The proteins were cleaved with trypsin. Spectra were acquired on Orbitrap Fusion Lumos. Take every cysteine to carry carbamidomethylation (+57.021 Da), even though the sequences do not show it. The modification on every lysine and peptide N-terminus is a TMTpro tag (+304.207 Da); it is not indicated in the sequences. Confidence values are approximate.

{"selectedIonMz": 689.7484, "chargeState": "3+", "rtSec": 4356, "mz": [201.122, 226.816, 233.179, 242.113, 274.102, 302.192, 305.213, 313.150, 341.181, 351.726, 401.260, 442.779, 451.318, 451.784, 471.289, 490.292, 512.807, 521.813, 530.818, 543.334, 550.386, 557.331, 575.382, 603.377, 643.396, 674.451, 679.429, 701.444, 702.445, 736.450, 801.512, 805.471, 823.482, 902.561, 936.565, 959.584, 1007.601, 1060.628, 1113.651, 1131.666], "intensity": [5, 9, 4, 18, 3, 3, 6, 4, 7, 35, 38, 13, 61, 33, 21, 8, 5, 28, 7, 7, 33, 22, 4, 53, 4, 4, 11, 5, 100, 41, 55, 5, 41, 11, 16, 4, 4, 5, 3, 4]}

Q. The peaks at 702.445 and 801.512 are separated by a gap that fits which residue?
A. The gap is 99.067, which matches valine (V), residue mass 99.068.

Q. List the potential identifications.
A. GAGLVVTGTALSGEVK (0.99)

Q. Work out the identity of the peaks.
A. 451.318 = y1 | 550.386 = y2 | 679.429 = y3 | 736.450 = y4 | 823.482 = y5 | 936.565 = y6 | 1007.601 = y7 | 490.292 = b3 | 603.377 = b4 | 702.445 = b5 | 801.512 = b6 | 902.561 = b7 | 959.584 = b8 | 1060.628 = b9 | 1131.666 = b10 | 805.471 = y5-H2O | 1113.651 = b10-H2O | 575.382 = a4 | 674.451 = a5 | 201.122 = int(VT) | 274.102 = int(SGE) | 305.213 = cleaved tag

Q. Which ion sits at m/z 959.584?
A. m/z 959.584, ion b8, the first 8 residues (GAGLVVTG), charge 1+.

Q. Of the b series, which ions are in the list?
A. b3, b4, b5, b6, b7, b8, b9 and b10.

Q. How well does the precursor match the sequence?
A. We calculate m/z 689.7484, so the error is +0.1 ppm.

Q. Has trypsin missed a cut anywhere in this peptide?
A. No, none.